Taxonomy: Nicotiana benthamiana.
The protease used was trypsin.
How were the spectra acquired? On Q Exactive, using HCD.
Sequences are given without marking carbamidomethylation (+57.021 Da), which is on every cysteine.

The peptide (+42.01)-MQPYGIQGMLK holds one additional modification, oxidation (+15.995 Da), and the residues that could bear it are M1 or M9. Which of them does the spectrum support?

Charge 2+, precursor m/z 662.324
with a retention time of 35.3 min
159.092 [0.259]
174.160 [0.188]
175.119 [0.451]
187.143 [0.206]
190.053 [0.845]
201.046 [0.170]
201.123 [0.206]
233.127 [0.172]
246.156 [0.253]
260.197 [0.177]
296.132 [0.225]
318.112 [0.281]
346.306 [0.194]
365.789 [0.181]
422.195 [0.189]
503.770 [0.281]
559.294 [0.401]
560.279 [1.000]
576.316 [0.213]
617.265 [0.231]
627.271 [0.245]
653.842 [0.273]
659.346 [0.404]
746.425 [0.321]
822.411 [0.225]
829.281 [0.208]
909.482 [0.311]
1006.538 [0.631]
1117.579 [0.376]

The modification is on M1: (+42.01)-M(+15.99)QPYGIQGMLK. M1 accounts for b1 at 190.053, y7 at 746.425 and y9 at 1006.538, which M9 cannot do.

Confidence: very strong
Explained peaks:
y2	260.197
y5	576.316
y7	746.425
y8	909.482
y9	1006.538
y9²⁺	503.770
b1	190.053
b2	318.112
y5-NH3	559.294
y10-NH3	1117.579